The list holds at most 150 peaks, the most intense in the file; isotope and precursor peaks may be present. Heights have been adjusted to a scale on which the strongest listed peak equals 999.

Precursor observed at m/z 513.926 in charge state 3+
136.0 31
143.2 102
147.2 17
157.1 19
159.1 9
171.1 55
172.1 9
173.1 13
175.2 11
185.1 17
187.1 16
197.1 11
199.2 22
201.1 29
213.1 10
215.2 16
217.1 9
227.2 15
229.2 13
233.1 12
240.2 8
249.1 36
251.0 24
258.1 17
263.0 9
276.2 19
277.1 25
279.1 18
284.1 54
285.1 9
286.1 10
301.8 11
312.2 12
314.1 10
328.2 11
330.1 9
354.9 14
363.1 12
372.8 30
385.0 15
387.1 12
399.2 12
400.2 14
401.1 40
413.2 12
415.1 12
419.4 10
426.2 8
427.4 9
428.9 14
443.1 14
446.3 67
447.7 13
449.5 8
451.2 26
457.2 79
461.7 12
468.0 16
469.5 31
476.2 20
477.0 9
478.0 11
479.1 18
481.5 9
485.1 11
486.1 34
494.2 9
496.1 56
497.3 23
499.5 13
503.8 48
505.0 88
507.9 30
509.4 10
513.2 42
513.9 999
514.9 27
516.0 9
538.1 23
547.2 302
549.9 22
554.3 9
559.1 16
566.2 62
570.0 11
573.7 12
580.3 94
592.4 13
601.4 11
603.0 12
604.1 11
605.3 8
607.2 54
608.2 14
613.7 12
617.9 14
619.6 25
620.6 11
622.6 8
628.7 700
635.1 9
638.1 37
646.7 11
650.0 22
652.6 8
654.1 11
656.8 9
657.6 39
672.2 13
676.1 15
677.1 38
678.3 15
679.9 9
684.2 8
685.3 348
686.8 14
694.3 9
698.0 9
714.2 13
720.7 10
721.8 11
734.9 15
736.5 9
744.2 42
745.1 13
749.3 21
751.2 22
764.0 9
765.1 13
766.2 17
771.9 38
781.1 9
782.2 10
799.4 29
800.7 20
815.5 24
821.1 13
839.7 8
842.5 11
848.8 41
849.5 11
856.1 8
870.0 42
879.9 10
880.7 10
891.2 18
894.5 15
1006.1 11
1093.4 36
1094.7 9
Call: GLIYSDFHMLTSR [99%]
Modified residues: none; Formula: C69H106N18O20S; Theoretical neutral mass: 1538.7551 Da; Bonds covered: 8 of 12
Marked peaks:
628.7  y10(2+)
685.3  y11(2+)
547.2  y9(2+)
143.2  a2
580.3  b10-H2O(2+)
457.2  y11(3+)
446.3  y7(2+)
171.1  b2
284.1  b3
607.2  y5
503.8  y8(2+)
744.2  y6
1093.4  y9
136.0  Y immonium
372.8  y6(2+)
476.2  y4
891.2  y7
608.2  y5 iso1
745.1  y6 iso1

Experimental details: The proteins underwent trypsin digestion. Data were collected with HCD fragmentation on Orbitrap Fusion Lumos. Fragment masses are of low resolution, good to about 0.5 m/z.